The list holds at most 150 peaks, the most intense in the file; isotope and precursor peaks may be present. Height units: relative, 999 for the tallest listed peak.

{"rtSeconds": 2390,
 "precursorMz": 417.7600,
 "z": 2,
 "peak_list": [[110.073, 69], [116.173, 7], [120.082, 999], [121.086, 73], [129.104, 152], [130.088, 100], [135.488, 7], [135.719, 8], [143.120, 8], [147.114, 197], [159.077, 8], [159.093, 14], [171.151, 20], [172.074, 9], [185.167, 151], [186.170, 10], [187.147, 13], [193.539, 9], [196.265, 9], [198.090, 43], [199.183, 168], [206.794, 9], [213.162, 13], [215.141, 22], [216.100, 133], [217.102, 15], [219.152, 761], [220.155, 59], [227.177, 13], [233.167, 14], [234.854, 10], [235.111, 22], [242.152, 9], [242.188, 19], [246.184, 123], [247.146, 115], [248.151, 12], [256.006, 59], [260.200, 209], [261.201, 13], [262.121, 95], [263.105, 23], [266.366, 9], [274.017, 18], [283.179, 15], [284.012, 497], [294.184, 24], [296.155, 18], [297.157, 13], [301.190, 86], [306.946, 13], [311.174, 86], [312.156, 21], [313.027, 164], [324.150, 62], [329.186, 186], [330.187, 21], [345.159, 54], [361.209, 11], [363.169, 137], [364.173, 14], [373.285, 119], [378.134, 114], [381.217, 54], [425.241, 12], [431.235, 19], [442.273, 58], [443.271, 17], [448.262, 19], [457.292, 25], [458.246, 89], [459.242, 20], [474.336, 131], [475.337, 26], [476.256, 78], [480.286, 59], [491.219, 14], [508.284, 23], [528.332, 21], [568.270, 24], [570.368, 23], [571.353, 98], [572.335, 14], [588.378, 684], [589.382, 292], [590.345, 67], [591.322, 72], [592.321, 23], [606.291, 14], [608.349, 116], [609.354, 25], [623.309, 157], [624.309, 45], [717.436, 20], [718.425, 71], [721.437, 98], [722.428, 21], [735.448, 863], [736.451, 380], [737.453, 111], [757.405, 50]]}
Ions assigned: y1 147.114; y2 260.200; y3 373.285; y4 474.336; y5 588.378; y6 735.448; b2 247.146; y1-H2O 129.104; y1-NH3 130.088; y2-H2O 242.188; y5-H2O 570.368; y5-NH3 571.353; y6-H2O 717.436; y6-NH3 718.425; a2 219.152; internal TL-CO 187.147; internal NT-H2O 198.090; internal LL-CO 199.183; internal TL 215.141; internal NT 216.100; internal LL 227.177; internal FN 262.121; internal NTL-H2O 311.174; internal NTL 329.186; internal FNT-H2O 345.159; internal FNT 363.169; internal NTLL 442.273; internal FNTL 476.256; imm. F 120.082; imm. F iso1 121.086; internal NT iso1 217.102; a2 iso1 220.155; b2 iso1 248.151; y2 iso1 261.201; internal NTL iso1 330.187; internal FNT iso1 364.173; y4 iso1 475.337; y5 iso1 589.382; y6 iso1 736.451; y6 iso2 737.453
Candidate sequences:
#1 VFNTLLK | 99%
Molecular formula: C40H67N9O10; Calculated mass: 833.5011 Da; Precursor mass error: +5.2 ppm; Explained intensity: 71%

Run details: The sample under study is from Homo sapiens. Method used for fragmentation: HCD.